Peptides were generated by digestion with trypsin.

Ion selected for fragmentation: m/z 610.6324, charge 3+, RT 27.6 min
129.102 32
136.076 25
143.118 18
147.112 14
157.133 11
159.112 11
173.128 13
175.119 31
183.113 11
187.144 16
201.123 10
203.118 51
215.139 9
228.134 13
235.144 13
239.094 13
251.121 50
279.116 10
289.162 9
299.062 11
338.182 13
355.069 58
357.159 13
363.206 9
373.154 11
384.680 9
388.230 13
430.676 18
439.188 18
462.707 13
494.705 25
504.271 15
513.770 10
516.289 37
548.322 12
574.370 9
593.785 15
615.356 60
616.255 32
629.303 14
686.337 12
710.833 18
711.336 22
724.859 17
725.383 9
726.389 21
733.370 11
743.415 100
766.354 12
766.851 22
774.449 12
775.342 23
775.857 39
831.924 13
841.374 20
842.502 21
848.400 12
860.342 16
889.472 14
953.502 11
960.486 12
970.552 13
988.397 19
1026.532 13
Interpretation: TVHMM(ox)PM(ox)QVQVQVNR, 0.65; else TVHM(ox)MPM(ox)QVQVQVNR, 0.35
The fragments leave the site open.
Protein's organism: Homo sapiens
Labelled peaks for the leading candidate:
  173.128 a2
  175.119 y1
  183.113 b2-H2O
  201.123 b2
  289.162 y2
  338.182 b3
  357.159 b6^2
  373.154 PM(ox)Q internal
  388.230 y3
  430.676 b7^2
  494.705 b8^2
  516.289 y4
  615.356 y5
  616.255 b5
  726.389 y6-NH3
  743.415 y6
  860.342 b7
  988.397 b8